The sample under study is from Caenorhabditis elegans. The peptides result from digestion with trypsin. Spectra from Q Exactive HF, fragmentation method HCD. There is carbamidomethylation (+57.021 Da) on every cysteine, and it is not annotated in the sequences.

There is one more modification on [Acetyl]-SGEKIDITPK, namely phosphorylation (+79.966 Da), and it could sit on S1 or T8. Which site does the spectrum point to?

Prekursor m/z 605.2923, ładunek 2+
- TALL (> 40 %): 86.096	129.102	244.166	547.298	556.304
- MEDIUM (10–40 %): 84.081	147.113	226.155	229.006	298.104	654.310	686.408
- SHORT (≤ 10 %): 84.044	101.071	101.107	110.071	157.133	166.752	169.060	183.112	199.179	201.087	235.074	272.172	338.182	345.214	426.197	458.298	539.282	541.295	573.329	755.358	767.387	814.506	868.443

The site is S1: [Acetyl]-S[Phospho]GEKIDITPK. For y4+ at 458.298, y5+ at 573.329 and y6+ at 686.408, S1 gives a match and placement on T8 gives none.

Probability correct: 99%
Annotated peaks: imm E-H2O 84.044, imm K-NH3 84.081, imm L/I 86.096, imm K 101.107, y1-H2O+ 129.102, y1+ 147.113, b2-H3PO4+ 169.060, y2-H2O+ 226.155, y2+ 244.166, b3-H3PO4+ 298.104, y3+ 345.214, b4-H3PO4+ 426.197, y4+ 458.298, b5-H3PO4+ 539.282, p-H3PO4++ 556.304, y5+ 573.329, b6-H3PO4+ 654.310, y6+ 686.408, b7-H3PO4+ 767.387, y7+ 814.506, b8-H3PO4+ 868.443